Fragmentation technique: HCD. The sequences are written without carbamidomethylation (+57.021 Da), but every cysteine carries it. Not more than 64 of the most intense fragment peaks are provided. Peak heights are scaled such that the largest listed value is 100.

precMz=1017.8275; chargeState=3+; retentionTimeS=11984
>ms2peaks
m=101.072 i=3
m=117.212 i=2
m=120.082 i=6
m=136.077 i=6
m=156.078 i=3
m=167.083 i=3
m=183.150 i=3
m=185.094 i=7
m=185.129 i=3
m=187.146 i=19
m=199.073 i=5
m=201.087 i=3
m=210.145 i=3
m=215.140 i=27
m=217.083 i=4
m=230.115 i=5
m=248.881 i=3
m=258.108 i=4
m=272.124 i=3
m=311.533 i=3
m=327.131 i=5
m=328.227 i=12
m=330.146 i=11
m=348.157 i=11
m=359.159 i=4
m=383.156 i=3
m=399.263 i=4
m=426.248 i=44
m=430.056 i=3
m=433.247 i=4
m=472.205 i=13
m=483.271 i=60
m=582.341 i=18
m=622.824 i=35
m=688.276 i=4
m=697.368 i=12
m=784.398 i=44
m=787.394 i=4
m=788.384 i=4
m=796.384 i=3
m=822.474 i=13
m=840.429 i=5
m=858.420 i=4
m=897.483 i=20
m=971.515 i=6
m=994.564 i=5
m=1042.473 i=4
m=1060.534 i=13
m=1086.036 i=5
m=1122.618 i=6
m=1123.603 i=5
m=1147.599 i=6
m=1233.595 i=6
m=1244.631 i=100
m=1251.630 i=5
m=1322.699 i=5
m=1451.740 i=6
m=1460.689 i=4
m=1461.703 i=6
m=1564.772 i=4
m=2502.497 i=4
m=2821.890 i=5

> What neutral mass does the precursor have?
3050.461 Da, where the mass equals 3 times (m/z − 1.00728).

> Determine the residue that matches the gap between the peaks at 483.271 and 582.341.
The interval measures 99.070 and matches valine (V), residue mass 99.068.

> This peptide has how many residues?
It contains 29 residues.

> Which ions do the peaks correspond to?
426.248	y4
483.271	y5
582.341	y6
697.368	y7
784.398	y8
897.483	y9
1060.534	y10
1147.599	y11
1244.631	y12
622.824	y12++
1460.689	y14
215.140	b2
328.227	b3
399.263	b4
787.394	b8
858.420	b9
971.515	b10
1233.595	b12
840.429	b9-H2O
187.146	a2
167.083	int. PS-H2O
185.094	int. PS
185.129	int. LA
199.073	int. ES-H2O
217.083	int. ES
230.115	int. TQ
258.108	int. QE
272.124	int. DVG
330.146	int. PSY-H2O
348.157	int. PSY
359.159	int. TQE
101.072	Imm-Q
120.082	Imm-F
136.077	Imm-Y
1461.703	y14 M+1

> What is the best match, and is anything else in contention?
TLLASGEDALDFTQESEPSYISDVGPPGR
Estimated confidence: high, 99%
Other possibilities: none

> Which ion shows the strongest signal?
The ion y12 gives the peak at m/z 1244.631; it corresponds to the last 12 residues (PSYISDVGPPGR), charge 1+.

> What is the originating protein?
Nuclear pore complex protein Nup93 (NUP93, Q8N1F7), residues 147 to 175.